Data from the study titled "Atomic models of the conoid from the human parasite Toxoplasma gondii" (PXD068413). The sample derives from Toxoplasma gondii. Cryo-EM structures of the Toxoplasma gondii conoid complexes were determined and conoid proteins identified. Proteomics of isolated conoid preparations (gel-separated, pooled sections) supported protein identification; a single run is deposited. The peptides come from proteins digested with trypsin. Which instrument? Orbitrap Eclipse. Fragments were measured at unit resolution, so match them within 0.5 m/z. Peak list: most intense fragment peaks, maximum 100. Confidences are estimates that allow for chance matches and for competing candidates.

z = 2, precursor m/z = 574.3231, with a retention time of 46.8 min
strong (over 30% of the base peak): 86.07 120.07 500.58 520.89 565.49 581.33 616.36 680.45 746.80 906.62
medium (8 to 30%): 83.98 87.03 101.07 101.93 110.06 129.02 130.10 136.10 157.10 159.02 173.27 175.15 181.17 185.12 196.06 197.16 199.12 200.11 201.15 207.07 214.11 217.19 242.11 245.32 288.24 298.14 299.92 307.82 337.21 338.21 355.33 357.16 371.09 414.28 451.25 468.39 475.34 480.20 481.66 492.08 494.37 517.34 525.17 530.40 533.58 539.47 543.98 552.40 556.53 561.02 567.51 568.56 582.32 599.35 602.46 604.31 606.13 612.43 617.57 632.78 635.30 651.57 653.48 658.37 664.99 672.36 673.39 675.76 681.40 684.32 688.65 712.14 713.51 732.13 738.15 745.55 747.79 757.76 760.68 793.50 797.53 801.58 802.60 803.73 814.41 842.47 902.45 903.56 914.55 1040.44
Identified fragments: {"86.07": "immonium L/I", "101.07": "a1", "214.11": "a2", "242.11": "b2", "337.21": "b3-H2O", "338.21": "b3-NH3", "355.33": "b3", "451.25": "b4-NH3", "468.39": "b4", "480.20": "y4", "565.49": "precursor-H2O²⁺", "567.51": "b5", "581.33": "y5", "582.32": "y5 M+1", "680.45": "y6", "681.40": "y6 M+1", "793.50": "y7", "906.62": "y8"}
Suggested sequence: QLLLVTDM[Oxidation]AK 0.99
Mods: oxidation on M8
Calculated mass: 1146.6318 Da
Share of listed intensity explained: 26%
Backbone bonds with an ion: 5 of 9
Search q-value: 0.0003
Protein: Vesicle-fusing ATPase (TGME49_318510, A0A125YPA6)
Location: 711-720
Organism: Toxoplasma gondii
Precursor neutral mass: 1146.632 Da